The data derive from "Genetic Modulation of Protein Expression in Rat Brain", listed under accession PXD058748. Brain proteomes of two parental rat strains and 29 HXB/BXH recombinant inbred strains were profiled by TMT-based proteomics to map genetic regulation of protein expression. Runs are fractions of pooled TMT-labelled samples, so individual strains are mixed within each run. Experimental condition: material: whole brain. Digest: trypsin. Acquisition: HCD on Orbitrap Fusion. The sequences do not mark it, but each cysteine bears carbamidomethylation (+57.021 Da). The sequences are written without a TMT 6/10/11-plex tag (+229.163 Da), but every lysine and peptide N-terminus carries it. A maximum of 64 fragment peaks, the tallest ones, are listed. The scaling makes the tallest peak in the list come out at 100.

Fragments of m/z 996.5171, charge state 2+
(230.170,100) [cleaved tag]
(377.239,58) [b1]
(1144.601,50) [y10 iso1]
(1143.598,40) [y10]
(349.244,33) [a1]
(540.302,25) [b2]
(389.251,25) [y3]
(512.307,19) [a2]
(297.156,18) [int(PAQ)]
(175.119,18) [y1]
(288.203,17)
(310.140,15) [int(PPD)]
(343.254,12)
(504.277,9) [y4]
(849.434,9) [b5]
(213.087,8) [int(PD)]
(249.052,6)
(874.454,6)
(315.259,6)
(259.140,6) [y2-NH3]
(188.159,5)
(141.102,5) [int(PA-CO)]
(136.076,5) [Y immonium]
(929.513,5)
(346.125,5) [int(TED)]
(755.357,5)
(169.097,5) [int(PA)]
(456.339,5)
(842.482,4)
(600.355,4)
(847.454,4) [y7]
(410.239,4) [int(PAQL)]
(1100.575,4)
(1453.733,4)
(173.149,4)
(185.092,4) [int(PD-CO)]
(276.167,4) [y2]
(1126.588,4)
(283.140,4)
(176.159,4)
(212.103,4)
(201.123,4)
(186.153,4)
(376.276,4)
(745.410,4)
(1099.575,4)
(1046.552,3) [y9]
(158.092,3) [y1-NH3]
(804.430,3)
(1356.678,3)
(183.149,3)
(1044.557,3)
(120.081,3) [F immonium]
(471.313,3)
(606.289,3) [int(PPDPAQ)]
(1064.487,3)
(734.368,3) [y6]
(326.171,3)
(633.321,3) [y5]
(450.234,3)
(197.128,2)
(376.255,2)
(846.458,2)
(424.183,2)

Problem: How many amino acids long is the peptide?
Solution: Its length is 15 residues.

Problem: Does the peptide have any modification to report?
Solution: The answer is no.

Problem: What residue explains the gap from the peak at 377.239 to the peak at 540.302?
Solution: A gap of 163.063 fits tyrosine (Y), residue mass 163.063.

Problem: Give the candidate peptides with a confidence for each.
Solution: FYPPDPAQLTEDITR [99%]